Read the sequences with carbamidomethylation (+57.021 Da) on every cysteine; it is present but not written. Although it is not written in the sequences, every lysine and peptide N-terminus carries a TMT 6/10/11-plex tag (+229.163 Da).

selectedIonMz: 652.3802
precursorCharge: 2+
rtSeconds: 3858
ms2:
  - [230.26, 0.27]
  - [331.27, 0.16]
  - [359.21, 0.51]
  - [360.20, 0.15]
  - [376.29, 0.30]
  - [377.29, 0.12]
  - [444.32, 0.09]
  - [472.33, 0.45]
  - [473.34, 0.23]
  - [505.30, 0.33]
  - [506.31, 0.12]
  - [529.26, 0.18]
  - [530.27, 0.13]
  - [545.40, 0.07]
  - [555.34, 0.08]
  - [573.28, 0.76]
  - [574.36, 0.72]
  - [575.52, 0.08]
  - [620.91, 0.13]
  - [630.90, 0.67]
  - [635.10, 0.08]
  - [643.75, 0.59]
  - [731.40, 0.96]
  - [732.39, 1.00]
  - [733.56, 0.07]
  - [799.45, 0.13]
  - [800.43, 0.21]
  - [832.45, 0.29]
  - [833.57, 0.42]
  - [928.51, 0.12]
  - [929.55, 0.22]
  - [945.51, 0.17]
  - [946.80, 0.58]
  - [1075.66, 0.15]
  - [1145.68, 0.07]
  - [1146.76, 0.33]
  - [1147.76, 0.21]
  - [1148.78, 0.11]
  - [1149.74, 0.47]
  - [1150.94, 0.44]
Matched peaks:
m/z 376.29: y1 +K
m/z 505.30: y2 +E
m/z 731.40: y4 +PE
m/z 832.45: y5 +T
m/z 945.51: y6 +L
m/z 359.21: b1 +E
m/z 472.33: b2 +L
m/z 573.28: b3 +T
m/z 799.45: b5 +PE
m/z 928.51: b6 +E
m/z 555.34: b3-H2O
m/z 331.27: a1
m/z 444.32: a2
m/z 545.40: a3
m/z 643.75: precursor-H2O^2
m/z 360.20: b1+i
m/z 506.31: y2+i
Best match: ELTPEEK (firm)
Modifications: only the fixed ones | Theoretical neutral mass: 1302.7437 Da | Precursor error: +1.7 ppm | Protein match: Uncharacterized protein (PAPYR_6373, A0ABQ8UFF5) | Residues: 256-262 | Organism: Paratrimastix pyriformis | Precursor neutral mass: 1302.746 Da

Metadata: The sample derives from Paratrimastix pyriformis. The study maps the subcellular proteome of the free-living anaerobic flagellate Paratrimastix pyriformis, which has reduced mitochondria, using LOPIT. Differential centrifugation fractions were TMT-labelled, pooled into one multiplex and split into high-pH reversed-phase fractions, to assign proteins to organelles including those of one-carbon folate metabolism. The sample: material: cells; tmt channels: differential centrifugation subcellular fractions (LOPIT). The digestion used trypsin. Instrument: Orbitrap Fusion, CID. Fragment tolerance: 0.5 m/z.